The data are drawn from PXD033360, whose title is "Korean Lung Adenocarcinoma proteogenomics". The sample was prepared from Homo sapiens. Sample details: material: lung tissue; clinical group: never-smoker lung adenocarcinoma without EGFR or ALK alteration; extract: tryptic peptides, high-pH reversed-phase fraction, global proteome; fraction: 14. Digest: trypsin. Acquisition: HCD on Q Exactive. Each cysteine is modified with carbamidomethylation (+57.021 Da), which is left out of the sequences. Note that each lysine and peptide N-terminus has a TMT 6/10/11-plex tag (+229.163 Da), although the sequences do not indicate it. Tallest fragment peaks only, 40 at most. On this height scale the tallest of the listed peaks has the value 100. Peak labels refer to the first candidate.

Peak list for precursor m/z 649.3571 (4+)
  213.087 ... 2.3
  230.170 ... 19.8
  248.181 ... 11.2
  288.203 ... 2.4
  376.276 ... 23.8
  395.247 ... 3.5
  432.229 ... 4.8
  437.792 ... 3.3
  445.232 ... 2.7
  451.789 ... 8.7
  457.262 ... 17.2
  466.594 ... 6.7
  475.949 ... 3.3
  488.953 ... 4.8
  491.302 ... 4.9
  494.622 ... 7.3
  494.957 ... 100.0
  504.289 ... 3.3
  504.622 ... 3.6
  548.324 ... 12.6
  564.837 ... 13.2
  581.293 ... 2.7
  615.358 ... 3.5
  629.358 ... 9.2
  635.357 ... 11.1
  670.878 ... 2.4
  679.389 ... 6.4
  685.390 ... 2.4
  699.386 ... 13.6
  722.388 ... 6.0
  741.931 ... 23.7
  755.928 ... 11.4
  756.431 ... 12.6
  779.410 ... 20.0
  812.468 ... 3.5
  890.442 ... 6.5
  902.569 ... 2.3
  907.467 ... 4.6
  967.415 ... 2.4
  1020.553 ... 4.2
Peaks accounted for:
whole tag: 230.170
y1: 376.276
b3++: 395.247
b2: 432.229
y7-H2O++: 445.232
b4++: 451.789
y2: 491.302
y3: 548.324
b6++: 564.837
b7++: 629.358
y4: 635.357
y5: 722.388
y6: 779.410
y7-NH3: 890.442
b4: 902.569
y7: 907.467
y8: 1020.553
Likeliest peptide: SDKLPEEM[+15.9949]GLLQGSSGDK, probability 99%
Mods: oxidation on M8
Elemental formula: C102[13C]12H191N24[15N]3O38S
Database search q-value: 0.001
Protein: Cell surface glycoprotein MUC18 (MCAM, P43121)
Residues: 614-631
Organism: Homo sapiens